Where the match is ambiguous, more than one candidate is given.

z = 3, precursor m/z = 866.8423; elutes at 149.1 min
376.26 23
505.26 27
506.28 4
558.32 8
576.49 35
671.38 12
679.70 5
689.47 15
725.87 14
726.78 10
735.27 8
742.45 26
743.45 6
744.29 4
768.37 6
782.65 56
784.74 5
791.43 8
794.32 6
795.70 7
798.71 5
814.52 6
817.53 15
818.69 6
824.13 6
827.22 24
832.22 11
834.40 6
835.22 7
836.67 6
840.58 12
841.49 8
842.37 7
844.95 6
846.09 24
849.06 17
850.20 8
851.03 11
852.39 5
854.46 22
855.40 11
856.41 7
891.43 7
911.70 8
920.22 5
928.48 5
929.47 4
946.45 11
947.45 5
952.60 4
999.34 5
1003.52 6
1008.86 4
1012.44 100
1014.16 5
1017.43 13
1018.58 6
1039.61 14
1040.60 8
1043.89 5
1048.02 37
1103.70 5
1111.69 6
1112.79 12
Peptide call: [TMT6plex]-GGTILAPTVSAK[Acetyl]TIAEQLAEK[TMT6plex]
Estimated probability: 0.99
Lower-ranked matches: none in contention
Elemental formula: C110[13C]8H202N26[15N]2O36
Calculated mass: 2597.5046 Da
Share of listed intensity explained: 61%
From protein: Probable ATP-dependent RNA helicase DDX46 (DDX46, Q7L014)
Protein's organism: Homo sapiens
Precursor neutral mass: 2597.505 Da
Stretches of unproven order: G1-L5, P7-V9, S10-T13
Labelled peaks: {"376.26": "y1", "505.26": "y2", "576.49": "y3", "689.47": "y4", "817.53": "y5", "946.45": "y6", "1017.43": "y7", "671.38": "b5", "742.45": "b6", "1039.61": "b9", "735.27": "b13++", "791.43": "b14++", "827.22": "b15++", "1012.44": "b18++", "1048.02": "b19++", "928.48": "y6-H2O", "725.87": "b13-H2O++", "782.65": "b14-H2O++", "506.28": "y2 M+1", "743.45": "b6 M+1", "818.69": "y5 M+1", "947.45": "y6 M+1", "1018.58": "y7 M+1", "1040.60": "b9 M+1"}

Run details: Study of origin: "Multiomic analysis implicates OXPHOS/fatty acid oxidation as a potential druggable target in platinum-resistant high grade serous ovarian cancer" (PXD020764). In terms of species, the sample is from Homo sapiens. Proteins were digested with trypsin. Spectra were recorded on Orbitrap Fusion using CID fragmentation. Expect fragment mass errors of up to 0.5 m/z.